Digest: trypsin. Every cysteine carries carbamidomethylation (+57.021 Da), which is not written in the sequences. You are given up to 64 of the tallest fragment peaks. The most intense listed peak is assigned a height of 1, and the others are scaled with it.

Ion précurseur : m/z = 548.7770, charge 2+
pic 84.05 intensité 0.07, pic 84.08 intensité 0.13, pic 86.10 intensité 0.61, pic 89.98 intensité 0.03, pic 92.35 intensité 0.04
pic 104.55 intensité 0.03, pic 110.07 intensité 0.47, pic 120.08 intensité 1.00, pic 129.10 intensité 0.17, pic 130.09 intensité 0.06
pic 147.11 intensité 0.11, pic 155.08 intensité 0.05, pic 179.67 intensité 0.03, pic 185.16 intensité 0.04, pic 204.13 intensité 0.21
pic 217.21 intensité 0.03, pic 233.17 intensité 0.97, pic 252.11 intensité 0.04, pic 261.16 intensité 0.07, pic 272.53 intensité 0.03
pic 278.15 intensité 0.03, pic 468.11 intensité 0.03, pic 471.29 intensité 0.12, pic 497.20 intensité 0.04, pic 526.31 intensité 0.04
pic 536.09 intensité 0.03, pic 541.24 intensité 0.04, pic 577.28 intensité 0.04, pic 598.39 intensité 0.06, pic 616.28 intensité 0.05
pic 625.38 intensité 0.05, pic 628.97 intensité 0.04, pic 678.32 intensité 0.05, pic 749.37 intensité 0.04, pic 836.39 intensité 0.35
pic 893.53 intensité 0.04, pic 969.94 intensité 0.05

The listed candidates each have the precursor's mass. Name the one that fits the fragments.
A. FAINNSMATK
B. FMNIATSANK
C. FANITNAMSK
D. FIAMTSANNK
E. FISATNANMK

E, which is FISATNANMK. In terms of matched b and y ions, the counts are 1 for A, 5 for B, 1 for C, 3 for D and 7 for E.

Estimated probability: 99%
Annotation:
84.08 imm. K-NH3
86.10 imm. L/I
120.08 imm. F
129.10 y1-H2O
130.09 y1-NH3
147.11 y1
233.17 a2
261.16 b2
278.15 y2
577.28 y5
678.32 y6
749.37 y7
836.39 y8